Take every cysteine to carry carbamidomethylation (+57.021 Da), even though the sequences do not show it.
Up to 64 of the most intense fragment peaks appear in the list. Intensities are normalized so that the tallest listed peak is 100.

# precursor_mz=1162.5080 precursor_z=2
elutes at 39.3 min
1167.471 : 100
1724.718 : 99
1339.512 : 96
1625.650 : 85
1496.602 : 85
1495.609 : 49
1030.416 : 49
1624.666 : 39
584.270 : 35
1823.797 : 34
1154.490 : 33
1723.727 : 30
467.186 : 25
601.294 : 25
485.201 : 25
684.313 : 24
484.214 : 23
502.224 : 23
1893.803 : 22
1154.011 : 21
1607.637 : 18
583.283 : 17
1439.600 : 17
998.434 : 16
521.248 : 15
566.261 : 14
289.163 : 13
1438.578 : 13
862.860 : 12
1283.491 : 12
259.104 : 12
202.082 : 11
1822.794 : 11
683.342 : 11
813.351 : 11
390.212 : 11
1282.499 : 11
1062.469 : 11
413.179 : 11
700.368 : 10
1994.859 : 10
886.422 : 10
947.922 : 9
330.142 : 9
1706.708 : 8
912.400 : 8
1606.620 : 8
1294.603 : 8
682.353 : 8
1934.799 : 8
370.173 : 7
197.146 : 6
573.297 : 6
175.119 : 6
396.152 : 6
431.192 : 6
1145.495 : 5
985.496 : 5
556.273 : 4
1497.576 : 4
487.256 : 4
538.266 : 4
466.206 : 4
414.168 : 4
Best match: NSGATAVVEGVGDHGCEYMTGGR
Conf.: very strong
Modified residues: only the fixed ones
Molecular formula: C93H146N30O36S2
Monoisotopic mass: 2322.9957 Da
Cleavages seen: 19 of 22
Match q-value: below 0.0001
Taxon: Sordaria macrospora
Precursor neutral mass: 2323.001 Da
Assigned peaks:
1167.471 : 100 (y10)
1724.718 : 99 (?)
1339.512 : 96 (y12)
1625.650 : 85 (?)
1496.602 : 85 (y14 isotope)
1495.609 : 49 (y14)
1030.416 : 49 (y9)
1624.666 : 39 (y15)
584.270 : 35 (b7-NH3)
1823.797 : 34 (?)
1154.490 : 33 (?)
1723.727 : 30 (y16)
467.186 : 25 (?)
601.294 : 25 (b7)
485.201 : 25 (b6-NH3)
684.313 : 24 (y6)
484.214 : 23 (b6-H2O)
502.224 : 23 (b6)
1893.803 : 22 (y18)
1154.011 : 21 (parent-NH3++)
1607.637 : 18 (y15-NH3)
583.283 : 17 (b7-H2O)
1439.600 : 17 (?)
998.434 : 16 (?)
521.248 : 15 (y5)
566.261 : 14 (?)
289.163 : 13 (y3)
1438.578 : 13 (y13)
862.860 : 12 (?)
1283.491 : 12 (y11 isotope)
259.104 : 12 (b3)
202.082 : 11 (b2)
1822.794 : 11 (y17)
683.342 : 11 (b8-NH3)
813.351 : 11 (y7)
390.212 : 11 (y4)
1282.499 : 11 (y11)
1062.469 : 11 (?)
413.179 : 11 (b5-H2O)
700.368 : 10 (b8)
1994.859 : 10 (y19)
886.422 : 10 (b10)
947.922 : 9 (?)
330.142 : 9 (b4)
1706.708 : 8 (y16-NH3)
912.400 : 8 (?)
1606.620 : 8 (y15-H2O)
1294.603 : 8 (b14)
682.353 : 8 (b8-H2O)
1934.799 : 8 (b19)
370.173 : 7 (?)
197.146 : 6 (?)
573.297 : 6 (a7)
175.119 : 6 (y1)
396.152 : 6 (?)
431.192 : 6 (b5)
1145.495 : 5 (?)
985.496 : 5 (b11)
556.273 : 4 (?)
1497.576 : 4 (?)
487.256 : 4 (?)
538.266 : 4 (?)
466.206 : 4 (?)
414.168 : 4 (b5-NH3)

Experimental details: The sample comes from Sordaria macrospora. Sample details: strain: R19027 (wild type); genotype: wild type; genome: PRJNA391581; material: mycelium; time: 7 days; medium: BMM liquid medium; method: trypsin digestion, pH 8. The protease used was trypsin.